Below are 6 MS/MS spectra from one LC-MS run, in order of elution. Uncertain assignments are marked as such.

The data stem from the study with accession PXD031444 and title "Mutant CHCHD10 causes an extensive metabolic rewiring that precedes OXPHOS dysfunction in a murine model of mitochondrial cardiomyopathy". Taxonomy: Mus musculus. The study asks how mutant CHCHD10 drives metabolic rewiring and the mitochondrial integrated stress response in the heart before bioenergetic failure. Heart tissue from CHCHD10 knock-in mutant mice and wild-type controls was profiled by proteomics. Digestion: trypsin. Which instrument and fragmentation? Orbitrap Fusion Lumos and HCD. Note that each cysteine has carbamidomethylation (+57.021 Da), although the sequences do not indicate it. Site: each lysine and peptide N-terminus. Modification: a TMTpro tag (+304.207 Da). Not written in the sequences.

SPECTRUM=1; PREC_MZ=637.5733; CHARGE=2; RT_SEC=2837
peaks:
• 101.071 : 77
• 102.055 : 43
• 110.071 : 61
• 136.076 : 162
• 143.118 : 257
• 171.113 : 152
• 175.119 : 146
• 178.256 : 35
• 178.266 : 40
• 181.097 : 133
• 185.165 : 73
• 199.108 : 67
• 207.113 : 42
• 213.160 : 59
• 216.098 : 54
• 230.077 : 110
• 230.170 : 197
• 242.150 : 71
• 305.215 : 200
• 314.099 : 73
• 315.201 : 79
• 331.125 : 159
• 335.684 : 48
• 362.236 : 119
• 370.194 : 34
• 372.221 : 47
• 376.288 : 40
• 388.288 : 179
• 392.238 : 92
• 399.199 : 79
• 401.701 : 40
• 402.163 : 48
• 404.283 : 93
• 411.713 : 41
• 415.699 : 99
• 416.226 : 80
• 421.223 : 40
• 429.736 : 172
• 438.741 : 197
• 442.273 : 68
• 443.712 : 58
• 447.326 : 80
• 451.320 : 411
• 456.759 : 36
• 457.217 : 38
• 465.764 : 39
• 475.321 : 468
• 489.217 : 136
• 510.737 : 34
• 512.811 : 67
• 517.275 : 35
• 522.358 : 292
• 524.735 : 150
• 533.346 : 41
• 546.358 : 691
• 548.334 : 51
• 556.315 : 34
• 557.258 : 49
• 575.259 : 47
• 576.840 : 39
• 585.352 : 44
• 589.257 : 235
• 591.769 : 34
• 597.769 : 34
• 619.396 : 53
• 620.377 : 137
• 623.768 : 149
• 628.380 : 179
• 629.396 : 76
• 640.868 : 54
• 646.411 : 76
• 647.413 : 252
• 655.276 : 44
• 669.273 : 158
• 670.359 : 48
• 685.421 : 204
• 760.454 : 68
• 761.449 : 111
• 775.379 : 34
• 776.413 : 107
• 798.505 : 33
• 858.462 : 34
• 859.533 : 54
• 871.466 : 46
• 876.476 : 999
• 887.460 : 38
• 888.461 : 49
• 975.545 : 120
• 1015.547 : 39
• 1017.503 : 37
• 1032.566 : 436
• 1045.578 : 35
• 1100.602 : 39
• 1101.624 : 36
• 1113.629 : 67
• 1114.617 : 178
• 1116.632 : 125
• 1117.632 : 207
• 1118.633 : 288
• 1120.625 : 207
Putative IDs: not identified

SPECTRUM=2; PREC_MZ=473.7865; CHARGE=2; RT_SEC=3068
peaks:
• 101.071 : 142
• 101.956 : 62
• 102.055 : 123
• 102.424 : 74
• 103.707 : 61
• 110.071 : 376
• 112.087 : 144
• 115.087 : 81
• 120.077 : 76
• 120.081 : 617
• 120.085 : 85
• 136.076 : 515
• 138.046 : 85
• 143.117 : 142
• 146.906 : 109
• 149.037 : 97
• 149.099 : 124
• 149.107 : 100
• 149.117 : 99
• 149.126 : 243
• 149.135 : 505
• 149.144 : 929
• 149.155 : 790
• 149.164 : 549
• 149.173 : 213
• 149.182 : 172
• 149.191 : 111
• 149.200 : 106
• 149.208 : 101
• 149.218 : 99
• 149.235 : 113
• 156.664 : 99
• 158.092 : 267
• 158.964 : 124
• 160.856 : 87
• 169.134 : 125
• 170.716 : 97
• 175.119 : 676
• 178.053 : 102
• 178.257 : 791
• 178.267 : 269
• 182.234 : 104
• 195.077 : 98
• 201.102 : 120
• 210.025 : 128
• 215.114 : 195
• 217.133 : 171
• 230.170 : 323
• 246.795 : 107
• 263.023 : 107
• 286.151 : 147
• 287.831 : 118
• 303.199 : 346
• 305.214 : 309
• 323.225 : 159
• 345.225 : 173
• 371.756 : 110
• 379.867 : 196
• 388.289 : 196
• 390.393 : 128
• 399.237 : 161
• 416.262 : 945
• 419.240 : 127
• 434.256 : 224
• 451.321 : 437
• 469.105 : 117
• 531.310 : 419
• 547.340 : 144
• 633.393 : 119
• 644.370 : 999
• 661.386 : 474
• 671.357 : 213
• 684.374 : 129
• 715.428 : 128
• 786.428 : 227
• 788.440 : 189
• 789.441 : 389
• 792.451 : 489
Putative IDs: not identified

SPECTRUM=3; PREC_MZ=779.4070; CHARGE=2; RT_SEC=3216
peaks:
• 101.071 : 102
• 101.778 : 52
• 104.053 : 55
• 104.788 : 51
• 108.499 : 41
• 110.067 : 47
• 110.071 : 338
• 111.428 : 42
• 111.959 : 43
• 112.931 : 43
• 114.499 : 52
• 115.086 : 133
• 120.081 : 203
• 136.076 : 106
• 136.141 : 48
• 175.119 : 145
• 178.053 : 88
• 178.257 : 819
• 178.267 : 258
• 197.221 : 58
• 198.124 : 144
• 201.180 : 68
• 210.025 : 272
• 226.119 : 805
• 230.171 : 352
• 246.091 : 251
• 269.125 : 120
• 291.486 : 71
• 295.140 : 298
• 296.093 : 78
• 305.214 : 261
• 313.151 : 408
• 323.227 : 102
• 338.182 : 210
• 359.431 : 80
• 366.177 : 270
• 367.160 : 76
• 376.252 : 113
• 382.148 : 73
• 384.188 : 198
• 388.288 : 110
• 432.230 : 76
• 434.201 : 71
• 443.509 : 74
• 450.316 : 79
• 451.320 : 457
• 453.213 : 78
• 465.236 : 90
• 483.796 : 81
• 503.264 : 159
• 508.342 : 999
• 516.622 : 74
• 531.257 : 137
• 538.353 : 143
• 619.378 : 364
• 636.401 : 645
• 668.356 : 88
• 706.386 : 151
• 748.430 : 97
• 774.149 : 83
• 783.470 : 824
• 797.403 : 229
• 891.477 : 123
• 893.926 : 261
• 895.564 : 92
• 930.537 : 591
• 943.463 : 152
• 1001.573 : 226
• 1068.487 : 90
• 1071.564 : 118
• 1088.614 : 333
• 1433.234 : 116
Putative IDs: no confident match

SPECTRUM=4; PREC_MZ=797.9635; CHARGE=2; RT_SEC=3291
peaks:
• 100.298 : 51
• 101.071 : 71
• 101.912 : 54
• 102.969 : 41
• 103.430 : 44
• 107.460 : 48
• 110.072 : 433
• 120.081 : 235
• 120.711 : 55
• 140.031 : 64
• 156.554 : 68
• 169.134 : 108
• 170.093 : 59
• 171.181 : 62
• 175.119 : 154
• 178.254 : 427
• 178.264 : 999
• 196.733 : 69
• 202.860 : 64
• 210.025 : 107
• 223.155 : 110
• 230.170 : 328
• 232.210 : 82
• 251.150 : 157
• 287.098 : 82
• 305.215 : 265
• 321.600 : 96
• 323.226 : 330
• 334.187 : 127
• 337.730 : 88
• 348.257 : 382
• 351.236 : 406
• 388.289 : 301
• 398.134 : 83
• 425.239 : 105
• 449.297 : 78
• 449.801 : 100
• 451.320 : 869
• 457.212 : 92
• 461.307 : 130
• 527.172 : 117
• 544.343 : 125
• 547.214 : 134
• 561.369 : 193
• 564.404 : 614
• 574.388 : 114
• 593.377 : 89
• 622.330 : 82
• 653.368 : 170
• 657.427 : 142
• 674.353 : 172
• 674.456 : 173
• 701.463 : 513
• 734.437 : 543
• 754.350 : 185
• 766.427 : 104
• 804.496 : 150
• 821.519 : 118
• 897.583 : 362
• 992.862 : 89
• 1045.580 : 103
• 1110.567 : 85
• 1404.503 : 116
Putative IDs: not identified

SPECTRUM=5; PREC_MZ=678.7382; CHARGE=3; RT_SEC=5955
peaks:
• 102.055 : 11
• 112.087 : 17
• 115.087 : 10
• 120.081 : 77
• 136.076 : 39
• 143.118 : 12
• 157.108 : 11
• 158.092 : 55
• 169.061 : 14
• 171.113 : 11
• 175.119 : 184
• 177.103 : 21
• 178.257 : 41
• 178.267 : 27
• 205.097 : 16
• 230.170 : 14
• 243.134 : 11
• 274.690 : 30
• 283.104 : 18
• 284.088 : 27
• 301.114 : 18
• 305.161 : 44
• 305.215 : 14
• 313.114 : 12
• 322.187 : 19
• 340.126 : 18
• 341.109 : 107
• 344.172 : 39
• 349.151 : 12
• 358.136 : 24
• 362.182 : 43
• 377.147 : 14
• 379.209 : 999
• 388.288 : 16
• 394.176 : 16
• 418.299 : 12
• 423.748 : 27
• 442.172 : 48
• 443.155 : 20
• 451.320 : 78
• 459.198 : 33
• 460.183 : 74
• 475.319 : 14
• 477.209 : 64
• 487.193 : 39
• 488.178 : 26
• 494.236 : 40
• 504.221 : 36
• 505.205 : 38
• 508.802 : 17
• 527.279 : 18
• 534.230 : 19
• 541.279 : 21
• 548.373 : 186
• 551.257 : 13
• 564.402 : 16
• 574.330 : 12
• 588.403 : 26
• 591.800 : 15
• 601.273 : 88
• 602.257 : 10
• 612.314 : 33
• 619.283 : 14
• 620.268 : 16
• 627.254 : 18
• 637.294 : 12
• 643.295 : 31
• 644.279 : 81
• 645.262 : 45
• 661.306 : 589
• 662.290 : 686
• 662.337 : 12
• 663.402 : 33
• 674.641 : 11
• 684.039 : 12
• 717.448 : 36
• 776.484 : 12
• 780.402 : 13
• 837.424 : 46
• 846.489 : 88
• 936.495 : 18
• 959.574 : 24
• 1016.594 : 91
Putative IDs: unassigned

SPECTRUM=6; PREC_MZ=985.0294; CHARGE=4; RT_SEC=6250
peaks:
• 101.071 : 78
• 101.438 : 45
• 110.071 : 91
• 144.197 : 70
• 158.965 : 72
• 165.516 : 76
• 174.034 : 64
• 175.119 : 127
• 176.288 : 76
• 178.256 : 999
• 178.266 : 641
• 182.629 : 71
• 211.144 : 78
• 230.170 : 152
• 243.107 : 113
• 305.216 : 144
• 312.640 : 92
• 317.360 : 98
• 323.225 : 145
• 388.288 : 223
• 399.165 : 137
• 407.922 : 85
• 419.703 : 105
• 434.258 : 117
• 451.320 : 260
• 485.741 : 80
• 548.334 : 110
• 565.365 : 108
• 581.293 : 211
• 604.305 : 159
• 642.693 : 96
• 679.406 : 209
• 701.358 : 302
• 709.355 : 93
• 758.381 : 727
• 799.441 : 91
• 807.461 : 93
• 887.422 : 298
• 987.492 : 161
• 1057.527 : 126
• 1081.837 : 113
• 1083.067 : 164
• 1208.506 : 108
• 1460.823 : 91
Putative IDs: none found